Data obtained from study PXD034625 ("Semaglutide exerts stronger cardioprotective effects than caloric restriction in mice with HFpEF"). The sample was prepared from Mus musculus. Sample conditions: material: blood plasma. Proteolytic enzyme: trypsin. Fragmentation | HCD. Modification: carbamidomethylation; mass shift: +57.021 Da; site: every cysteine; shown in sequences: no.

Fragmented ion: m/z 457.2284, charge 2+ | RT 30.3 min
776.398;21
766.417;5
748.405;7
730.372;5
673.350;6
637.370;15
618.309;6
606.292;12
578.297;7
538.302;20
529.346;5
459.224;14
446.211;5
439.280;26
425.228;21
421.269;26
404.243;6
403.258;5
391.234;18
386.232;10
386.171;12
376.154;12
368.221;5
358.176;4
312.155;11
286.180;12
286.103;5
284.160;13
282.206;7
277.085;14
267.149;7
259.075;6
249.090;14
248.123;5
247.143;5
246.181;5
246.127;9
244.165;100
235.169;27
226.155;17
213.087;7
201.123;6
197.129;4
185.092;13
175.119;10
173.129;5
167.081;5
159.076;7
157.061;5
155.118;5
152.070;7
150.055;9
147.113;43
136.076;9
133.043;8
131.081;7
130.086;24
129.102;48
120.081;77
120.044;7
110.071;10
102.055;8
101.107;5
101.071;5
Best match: M[Oxidation]EVFFPK (firm)
Modified residues: oxidation on M1
Elemental formula: C44H64N8O11S
Precursor mass error: +0.8 ppm
Bonds covered: 6 of 6
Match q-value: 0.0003
Protein match: Protein Z-dependent protease inhibitor (Serpina10, Q8R121)
Location: 337-343
Protein's organism: Mus musculus
Observed mass: 912.442 Da
Assignments: 244.17 [y2]; 120.08 [Imm-F]; 129.10 [y1-H2O]; 147.11 [y1]; 130.09 [y1-NH3]; 425.23 [prec-CH4SO 2+]; 538.30 [y4]; 391.23 [y3]; 226.16 [y2-H2O]; 637.37 [y5]; 249.09 [a2]; 459.22 [b4-CH4SO]; 277.09 [b2]; 376.15 [b3]; 606.29 [b5-CH4SO]; 312.16 [b3-CH4SO]; 102.06 [Imm-E]; 748.41 [y6-H2O]; 213.09 [b2-CH4SO]; 259.08 [b2-H2O]; 766.42 [y6]; 247.14 [internal VF]; 101.11 [Imm-K]